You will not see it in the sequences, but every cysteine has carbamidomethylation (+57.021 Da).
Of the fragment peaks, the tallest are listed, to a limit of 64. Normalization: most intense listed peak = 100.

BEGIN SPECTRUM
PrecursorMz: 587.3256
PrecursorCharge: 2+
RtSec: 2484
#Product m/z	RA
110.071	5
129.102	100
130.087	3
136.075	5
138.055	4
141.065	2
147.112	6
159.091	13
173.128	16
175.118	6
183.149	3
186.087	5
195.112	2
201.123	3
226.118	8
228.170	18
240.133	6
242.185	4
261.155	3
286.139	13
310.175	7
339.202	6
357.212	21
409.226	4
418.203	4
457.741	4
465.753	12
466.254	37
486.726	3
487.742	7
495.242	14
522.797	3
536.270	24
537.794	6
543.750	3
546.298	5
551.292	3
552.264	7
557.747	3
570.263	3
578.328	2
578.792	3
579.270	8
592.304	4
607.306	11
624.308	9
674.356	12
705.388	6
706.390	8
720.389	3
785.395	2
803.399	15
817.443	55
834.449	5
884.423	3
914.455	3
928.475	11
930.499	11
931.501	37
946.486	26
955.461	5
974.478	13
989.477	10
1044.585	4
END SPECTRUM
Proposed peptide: VKEPIAPEYK
P(correct): 90%
PTMs: none
Elemental formula: C55H88N12O16
Calculated monoisotopic mass: 1172.6441 Da
Error: -6.4 ppm
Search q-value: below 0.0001
Precursor neutral mass: 1172.637 Da
Annotation: y1-H2O = 129.102, y1-NH3 = 130.087, Y immonium = 136.075, y1 = 147.112, b2 = 228.170, y2 = 310.175, b3-H2O = 339.202, b3 = 357.212, y7++ = 409.226, y4 = 536.270, y9++ = 537.794, prec-H2O++ = 578.328, y5 = 607.306, y6 = 720.389, y7 = 817.443, y8-H2O = 928.475, y8 = 946.486

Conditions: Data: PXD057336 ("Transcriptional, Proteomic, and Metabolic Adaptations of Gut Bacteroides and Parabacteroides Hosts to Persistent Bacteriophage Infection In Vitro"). The protease used was trypsin. The instrument in this experiment was Orbitrap Exploris 480; ions were fragmented by HCD.